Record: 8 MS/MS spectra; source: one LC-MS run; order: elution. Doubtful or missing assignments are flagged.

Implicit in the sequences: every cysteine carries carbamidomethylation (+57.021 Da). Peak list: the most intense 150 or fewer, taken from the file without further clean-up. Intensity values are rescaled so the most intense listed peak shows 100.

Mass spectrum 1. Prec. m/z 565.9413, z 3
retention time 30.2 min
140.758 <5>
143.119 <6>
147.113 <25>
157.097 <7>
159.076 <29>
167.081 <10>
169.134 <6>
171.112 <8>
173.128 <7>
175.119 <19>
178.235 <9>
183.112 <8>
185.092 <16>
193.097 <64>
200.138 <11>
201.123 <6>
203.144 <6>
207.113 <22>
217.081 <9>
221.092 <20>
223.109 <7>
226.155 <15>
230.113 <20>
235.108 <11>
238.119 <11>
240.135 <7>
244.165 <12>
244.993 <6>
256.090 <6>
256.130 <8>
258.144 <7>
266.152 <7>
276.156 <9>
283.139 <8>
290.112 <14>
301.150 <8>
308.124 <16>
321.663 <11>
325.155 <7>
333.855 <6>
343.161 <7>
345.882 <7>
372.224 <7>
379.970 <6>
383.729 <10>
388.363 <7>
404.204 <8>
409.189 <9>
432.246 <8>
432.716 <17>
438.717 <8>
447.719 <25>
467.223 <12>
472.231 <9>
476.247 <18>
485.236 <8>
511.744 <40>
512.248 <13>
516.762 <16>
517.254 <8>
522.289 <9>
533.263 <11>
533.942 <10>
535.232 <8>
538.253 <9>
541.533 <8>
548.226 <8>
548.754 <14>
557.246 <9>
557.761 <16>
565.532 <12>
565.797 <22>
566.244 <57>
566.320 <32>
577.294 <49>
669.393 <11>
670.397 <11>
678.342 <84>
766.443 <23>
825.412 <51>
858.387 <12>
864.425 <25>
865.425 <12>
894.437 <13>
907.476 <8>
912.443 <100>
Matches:
#1 SAAAPSASSTPTAIAS[Phospho]PK picked at isotope +1: 0.95
Elemental formula: C68H116N19O29P
Share of listed intensity explained: 19%
Peak assignments: y1 at 147.113, y2 at 244.165, y8 at 864.425, y8^2 at 432.716, b2 at 159.076, b3 at 230.113, b4 at 301.150, b6 at 485.236, y2-18 at 226.155, y3-98^2 at 157.097, y6-17^2 at 325.155, y7-98 at 669.393, y8-98 at 766.443, y8-98^2 at 383.729, b4-18 at 283.139, b6-18 at 467.223, y7-98 13C at 670.397, y8 13C at 865.425

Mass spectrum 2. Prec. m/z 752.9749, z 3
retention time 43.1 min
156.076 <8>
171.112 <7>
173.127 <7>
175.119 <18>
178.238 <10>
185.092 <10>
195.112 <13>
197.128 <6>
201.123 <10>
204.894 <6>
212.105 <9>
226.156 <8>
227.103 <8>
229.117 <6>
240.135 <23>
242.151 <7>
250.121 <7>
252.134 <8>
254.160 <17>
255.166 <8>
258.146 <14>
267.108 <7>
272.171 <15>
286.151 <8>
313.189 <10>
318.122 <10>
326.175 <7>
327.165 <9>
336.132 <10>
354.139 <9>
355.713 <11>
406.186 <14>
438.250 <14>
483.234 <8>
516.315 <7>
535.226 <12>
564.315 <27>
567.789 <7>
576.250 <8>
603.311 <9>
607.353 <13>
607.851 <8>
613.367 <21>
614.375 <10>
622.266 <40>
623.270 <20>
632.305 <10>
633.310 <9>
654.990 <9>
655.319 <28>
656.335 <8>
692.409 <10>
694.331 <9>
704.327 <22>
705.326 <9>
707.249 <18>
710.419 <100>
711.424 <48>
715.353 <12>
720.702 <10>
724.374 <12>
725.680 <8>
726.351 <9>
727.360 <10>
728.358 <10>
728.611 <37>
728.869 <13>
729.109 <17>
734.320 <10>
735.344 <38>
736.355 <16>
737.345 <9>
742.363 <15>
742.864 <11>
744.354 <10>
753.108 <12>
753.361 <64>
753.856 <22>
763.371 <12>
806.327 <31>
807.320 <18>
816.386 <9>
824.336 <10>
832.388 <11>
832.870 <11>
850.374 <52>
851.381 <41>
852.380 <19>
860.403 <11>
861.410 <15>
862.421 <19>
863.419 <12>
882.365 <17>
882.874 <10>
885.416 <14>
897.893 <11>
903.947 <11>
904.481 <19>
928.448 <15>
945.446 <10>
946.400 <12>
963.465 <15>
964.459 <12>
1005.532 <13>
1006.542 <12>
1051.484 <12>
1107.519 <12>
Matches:
#1 RES[Phospho]QGSVS[Phospho]SAGSLDLSEACR picked at isotope +1: 0.45
#2 RES[Phospho]QGSVSS[Phospho]AGSLDLSEACR picked at isotope +1: 0.40
#3 RES[Phospho]QGS[Phospho]VSSAGSLDLSEACR picked at isotope +1: 0.05
Peak assignments (first sequence): y1 at 175.119, y3 at 406.186, y4 at 535.226, y5 at 622.266, y6 at 735.344, y7 at 850.374, y8 at 963.465, y10 at 1107.519, b2 at 286.151, b7 at 824.336, y2-17 at 318.122, y8-18 at 945.446, b4-98 at 483.234, b6-18 at 707.249, b7-98 at 726.351, b7-18 at 806.327, b7-17 at 807.320, int GSL-18 at 240.135, int GSL at 258.146, y5 13C at 623.270, b7-98 13C at 727.360, y6 13C at 736.355, y7 13C at 851.381, y7 13C2 at 852.380

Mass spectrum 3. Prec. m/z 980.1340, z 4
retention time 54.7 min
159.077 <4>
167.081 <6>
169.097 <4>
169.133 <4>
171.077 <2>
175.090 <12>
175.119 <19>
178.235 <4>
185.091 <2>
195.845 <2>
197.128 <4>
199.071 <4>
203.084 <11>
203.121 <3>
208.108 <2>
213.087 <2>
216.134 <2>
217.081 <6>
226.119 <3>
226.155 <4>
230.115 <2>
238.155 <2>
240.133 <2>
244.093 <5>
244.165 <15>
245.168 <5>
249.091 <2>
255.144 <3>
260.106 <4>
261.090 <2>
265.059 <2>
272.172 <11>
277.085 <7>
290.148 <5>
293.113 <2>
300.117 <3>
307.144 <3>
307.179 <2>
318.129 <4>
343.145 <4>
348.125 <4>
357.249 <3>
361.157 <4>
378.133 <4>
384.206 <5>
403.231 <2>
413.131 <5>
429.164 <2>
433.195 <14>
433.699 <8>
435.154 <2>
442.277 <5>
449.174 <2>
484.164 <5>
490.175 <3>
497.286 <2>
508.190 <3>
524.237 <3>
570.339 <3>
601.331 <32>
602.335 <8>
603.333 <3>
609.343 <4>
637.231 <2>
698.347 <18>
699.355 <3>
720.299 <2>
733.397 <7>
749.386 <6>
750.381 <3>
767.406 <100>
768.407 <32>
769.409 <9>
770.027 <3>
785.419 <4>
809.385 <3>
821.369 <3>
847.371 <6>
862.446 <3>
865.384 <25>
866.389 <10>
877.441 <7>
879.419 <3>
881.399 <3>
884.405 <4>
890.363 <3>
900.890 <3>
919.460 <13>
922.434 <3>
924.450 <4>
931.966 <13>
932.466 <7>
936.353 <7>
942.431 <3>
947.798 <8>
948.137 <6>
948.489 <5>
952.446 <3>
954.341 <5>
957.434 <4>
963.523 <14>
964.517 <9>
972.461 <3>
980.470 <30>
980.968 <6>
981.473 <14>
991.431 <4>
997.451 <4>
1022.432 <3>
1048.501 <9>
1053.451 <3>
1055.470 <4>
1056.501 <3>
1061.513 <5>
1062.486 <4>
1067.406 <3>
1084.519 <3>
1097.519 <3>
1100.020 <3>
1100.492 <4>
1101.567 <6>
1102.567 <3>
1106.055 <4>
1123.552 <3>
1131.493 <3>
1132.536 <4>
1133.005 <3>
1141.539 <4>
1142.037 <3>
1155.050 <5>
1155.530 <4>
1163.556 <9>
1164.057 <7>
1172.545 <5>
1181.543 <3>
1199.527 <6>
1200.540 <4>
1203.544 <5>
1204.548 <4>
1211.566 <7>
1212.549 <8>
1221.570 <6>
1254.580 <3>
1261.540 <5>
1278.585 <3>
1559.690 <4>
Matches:
#1 MAGTM[Oxidation]ETSEMVNGAAEQRTS[Phospho]S[Phospho]KESS[Phospho]PVPS[Phospho]PTLDR: 0.30
#2 MAGTM[Oxidation]ETSEMVNGAAEQRT[Phospho]SS[Phospho]KESS[Phospho]PVPS[Phospho]PTLDR: 0.20
#3 MAGTM[Oxidation]ETSEMVNGAAEQRT[Phospho]S[Phospho]SKESS[Phospho]PVPS[Phospho]PTLDR: 0.15
#4 MAGTM[Oxidation]ETSEMVNGAAEQRTS[Phospho]S[Phospho]KES[Phospho]SPVPS[Phospho]PTLDR: 0.05
Peak assignments (first sequence): y1 at 175.119, y2 at 290.148, y3 at 403.231, y5 at 601.331, y7 at 865.384, y7^2 at 433.195, y9 at 1061.513, b2 at 203.084, b3 at 260.106, b4 at 361.157, b5 at 508.190, b6 at 637.231, b9 at 954.341, y7-98 at 767.406, y7-18 at 847.371, y7-98^2 at 384.206, y9-98 at 963.523, y22-98^2 at 1261.540, b4-18 at 343.145, b5-18 at 490.175, b9-64 at 890.363, b9-18 at 936.353, b10-18 at 1067.406, a2 at 175.090, int GT at 159.077, int PV-28 at 169.133, int PV at 197.128, int SE-18 at 199.071, int SE at 217.081, int AGT at 230.115, int TM[Oxidation] at 249.091, int EM at 261.090, int S[Phospho]P at 265.059, int M[Oxidation]E at 277.085, int ETS-18 at 300.117, int ETS at 318.129, int SEM at 348.125, int TM[Oxidation]E at 378.133, int GTM[Oxidation]E at 435.154, int TSEM at 449.174, y7^2 13C at 433.699, y5 13C at 602.335, y5 13C2 at 603.333, y7-98 13C at 768.407, y7-98 13C2 at 769.409, y7 13C at 866.389

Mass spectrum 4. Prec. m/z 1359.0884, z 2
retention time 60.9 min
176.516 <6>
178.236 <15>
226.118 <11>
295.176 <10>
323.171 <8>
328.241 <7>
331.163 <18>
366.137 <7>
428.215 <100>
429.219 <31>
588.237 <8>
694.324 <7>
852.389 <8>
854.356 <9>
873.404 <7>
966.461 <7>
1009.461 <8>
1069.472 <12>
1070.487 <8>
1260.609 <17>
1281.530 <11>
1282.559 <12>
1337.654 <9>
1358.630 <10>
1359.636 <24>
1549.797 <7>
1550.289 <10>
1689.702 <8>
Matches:
#1 VDLAGS[Phospho]PEQEASGLPDPQQQCPPGAS picked at isotope +2: 0.35
#2 VDLAGSPEQEAS[Phospho]GLPDPQQQCPPGAS picked at isotope +2: 0.20
Peak assignments (first sequence): y4 at 331.163, y5 at 428.215, y6 at 588.237, y10 at 1069.472, y12 at 1281.530, int PQ at 226.118, int PPGA at 323.171, y5 13C at 429.219

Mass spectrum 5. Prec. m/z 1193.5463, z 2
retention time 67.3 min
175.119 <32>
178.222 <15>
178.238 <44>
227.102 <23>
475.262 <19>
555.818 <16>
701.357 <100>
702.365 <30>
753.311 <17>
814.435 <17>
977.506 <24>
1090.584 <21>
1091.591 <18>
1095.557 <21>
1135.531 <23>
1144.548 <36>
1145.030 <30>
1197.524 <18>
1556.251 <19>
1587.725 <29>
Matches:
#1 HS[Phospho]SATESADSIEIYIPEAQTR picked at isotope +1: 0.25
#2 HSS[Phospho]ATESADSIEIYIPEAQTR picked at isotope +1: 0.20
#3 HSSATES[Phospho]ADSIEIYIPEAQTR picked at isotope +1: 0.15
#4 HSSAT[Phospho]ESADSIEIYIPEAQTR picked at isotope +1: 0.10
Peak assignments (first sequence): y1 at 175.119, y4 at 475.262, y6 at 701.357, y7 at 814.435, y8 at 977.506, y9 at 1090.584, b8-98 at 753.311, int PE at 227.102, y6 13C at 702.365, y9 13C at 1091.591

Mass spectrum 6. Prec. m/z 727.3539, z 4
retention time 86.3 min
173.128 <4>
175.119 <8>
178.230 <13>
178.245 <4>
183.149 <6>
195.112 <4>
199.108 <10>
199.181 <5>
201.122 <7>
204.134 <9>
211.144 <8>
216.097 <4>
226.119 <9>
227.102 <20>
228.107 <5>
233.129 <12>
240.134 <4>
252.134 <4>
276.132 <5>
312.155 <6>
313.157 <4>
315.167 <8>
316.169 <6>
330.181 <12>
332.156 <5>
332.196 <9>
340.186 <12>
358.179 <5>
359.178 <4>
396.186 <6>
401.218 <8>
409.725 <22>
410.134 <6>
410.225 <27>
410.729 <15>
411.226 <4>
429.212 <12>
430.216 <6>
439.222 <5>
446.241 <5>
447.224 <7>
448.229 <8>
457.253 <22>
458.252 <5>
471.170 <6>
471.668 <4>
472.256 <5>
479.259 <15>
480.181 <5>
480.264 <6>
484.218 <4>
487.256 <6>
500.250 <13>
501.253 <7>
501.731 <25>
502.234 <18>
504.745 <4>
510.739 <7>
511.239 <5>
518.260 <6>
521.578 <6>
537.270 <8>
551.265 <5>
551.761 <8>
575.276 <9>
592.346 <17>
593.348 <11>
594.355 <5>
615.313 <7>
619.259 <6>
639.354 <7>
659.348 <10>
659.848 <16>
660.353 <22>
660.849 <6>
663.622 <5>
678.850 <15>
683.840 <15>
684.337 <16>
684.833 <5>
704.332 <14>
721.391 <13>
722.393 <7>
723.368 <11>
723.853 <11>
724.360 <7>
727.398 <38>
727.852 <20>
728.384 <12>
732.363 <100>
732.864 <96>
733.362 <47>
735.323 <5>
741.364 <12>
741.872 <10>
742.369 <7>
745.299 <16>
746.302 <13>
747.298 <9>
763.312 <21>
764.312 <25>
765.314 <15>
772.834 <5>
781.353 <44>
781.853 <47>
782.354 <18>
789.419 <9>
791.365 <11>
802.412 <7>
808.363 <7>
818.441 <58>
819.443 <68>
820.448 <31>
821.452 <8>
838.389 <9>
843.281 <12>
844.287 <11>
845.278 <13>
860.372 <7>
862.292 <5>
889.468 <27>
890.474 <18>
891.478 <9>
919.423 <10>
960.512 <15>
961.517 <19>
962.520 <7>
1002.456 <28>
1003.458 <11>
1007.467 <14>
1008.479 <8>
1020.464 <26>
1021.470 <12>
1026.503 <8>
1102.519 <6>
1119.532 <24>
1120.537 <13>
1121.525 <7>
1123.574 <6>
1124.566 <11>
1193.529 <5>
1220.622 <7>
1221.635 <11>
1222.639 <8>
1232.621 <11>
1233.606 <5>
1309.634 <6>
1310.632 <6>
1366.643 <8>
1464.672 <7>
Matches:
#1 PPPPGEESQTVILPPGWHSYLS[Phospho]PQGR: 0.95
Elemental formula: C129H193N34O41P
Error: +2.2 ppm
Share of listed intensity explained: 33%
Peak assignments: y1 at 175.119, y4 at 457.253, y13^2 at 781.353, b2 at 195.112, b5 at 446.241, b6 at 575.276, b7 at 704.332, b8 at 791.365, b9 at 919.423, b10 at 1020.464, b11 at 1119.532, b12 at 1232.621, b25^2 at 1366.643, y6-98 at 639.354, y7-98 at 802.412, y9-98 at 1026.503, y12-98^2 at 683.840, y13-98^2 at 732.363, y13-17^2 at 772.834, b10-18 at 1002.456, b11-17 at 1102.519, int PPG at 252.134, y4 13C at 458.252, y12-98^2 13C at 684.337, y12-98^2 13C2 at 684.833, y13-98^2 13C at 732.864, y13-98^2 13C2 at 733.362, y13^2 13C at 781.853, y13^2 13C2 at 782.354, b10-18 13C at 1003.458, b10 13C at 1021.470, b11 13C at 1120.537

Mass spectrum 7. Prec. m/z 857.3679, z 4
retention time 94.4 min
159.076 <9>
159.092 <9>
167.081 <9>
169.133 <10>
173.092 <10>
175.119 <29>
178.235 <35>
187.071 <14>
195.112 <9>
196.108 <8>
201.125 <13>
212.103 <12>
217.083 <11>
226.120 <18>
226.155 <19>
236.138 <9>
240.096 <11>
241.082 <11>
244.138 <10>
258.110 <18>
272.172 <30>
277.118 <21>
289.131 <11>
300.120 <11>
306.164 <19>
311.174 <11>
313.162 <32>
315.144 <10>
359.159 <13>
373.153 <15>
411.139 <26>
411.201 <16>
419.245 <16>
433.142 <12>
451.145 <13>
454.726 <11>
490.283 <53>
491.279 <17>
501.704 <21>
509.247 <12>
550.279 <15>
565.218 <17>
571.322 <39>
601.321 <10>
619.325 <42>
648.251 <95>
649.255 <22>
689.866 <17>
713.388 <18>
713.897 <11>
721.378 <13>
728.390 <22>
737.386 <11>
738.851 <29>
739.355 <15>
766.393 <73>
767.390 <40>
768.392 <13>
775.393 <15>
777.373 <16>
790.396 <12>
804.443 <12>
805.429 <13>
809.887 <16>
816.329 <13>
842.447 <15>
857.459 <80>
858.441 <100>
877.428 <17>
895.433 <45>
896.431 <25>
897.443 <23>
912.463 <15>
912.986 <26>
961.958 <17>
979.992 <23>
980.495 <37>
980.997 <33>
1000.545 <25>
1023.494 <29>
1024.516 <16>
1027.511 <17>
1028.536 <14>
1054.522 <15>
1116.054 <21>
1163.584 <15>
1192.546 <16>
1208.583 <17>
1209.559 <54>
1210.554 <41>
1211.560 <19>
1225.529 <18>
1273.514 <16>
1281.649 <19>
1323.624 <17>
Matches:
#1 SRS[Phospho]PGT[Phospho]PAGEGSGS[Phospho]PPKWQIGEQEFEALMR: 0.75
#2 SRS[Phospho]PGT[Phospho]PAGEGS[Phospho]GSPPKWQIGEQEFEALMR: 0.15
#3 S[Phospho]RSPGT[Phospho]PAGEGSGS[Phospho]PPKWQIGEQEFEALMR: 0.05
Peak assignments (first sequence): y1 at 175.119, y2 at 306.164, y3 at 419.245, y4 at 490.283, y5 at 619.325, y6 at 766.393, y7 at 895.433, y8 at 1023.494, y10 at 1209.559, y16^2 at 979.992, b2 at 244.138, b3 at 411.139, b5 at 565.218, y2-17 at 289.131, y5-18 at 601.321, y7-18 at 877.428, y10-17 at 1192.546, y13-18^2 at 809.887, b3-98 at 313.162, b6-98 at 648.251, b7-98^2 at 373.153, b8-98 at 816.329, b10-98^2 at 501.704, int GE-28 at 159.076, int GE at 187.071, int PP at 195.112, int PAG at 226.120, int PK at 226.155, int EQ-18 at 240.096, int EQ at 258.110, int EF at 277.118, int WQ at 315.144, Imm-W at 159.092, b6-98 13C at 649.255, y7 13C at 896.431, y16^2 13C at 980.495, y16^2 13C2 at 980.997, y10 13C at 1210.554, y10 13C2 at 1211.560

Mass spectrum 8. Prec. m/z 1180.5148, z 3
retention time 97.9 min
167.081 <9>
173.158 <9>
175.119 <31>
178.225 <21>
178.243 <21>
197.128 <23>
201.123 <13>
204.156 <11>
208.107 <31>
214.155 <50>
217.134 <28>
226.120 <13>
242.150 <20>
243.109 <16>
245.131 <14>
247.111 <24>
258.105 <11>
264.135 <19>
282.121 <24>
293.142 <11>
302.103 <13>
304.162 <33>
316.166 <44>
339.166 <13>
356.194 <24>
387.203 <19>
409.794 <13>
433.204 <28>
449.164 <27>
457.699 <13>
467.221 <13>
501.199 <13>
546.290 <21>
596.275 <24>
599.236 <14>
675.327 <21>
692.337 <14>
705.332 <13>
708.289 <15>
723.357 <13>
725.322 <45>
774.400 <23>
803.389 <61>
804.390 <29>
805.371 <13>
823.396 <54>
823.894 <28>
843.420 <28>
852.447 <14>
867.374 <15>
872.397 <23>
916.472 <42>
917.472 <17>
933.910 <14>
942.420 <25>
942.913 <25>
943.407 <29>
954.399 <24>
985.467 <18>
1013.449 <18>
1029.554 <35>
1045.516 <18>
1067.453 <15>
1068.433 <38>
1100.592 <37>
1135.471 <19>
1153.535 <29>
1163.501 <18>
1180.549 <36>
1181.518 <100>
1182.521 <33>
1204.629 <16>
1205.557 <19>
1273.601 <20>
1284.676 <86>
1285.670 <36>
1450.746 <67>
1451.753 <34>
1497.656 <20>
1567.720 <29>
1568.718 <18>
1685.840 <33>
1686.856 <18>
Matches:
#1 SGHLGSGEGGN[Deamidated]GGLPFAACS[Phospho]PPS[Phospho]PSALIQELEER: 0.90
Elemental formula: C143H225N41O58P2S
Error: +3.2 ppm
Share of listed intensity explained: 49%
Peak assignments: y1 at 175.119, y2 at 304.162, y3 at 433.204, y4 at 546.290, y5 at 675.327, y6 at 803.389, y7 at 916.472, y8 at 1029.554, y9 at 1100.592, y11 at 1284.676, y14^2 at 823.396, b3 at 282.121, b7 at 596.275, b8 at 725.322, b11 at 954.399, b13 at 1068.433, b18 at 1567.720, y13-98 at 1450.746, y14-98^2 at 774.400, b14-18 at 1163.501, int IQ-28 at 214.155, int IQ at 242.150, int PFA at 316.166, int PFAA at 387.203, y6 13C at 804.390, y14^2 13C at 823.894, y7 13C at 917.472, y11 13C at 1285.670, y13-98 13C at 1451.753, b18 13C at 1568.718

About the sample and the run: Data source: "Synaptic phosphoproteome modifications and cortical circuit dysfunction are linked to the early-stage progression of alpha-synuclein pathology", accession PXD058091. Organism of origin: Mus musculus. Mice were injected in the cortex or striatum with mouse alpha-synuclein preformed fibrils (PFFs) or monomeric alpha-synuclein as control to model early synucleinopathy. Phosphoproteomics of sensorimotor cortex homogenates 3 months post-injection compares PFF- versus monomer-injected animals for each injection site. Recorded for this sample: strain: C57; material: sensorimotor cortex homogenate; treatment: monomeric alpha-synuclein (control); time: 3 months post-injection; extract: phosphopeptide enrichment (PolyMAC). Digest: trypsin. For these measurements the instrument was Orbitrap Fusion Lumos and fragmentation was done by HCD.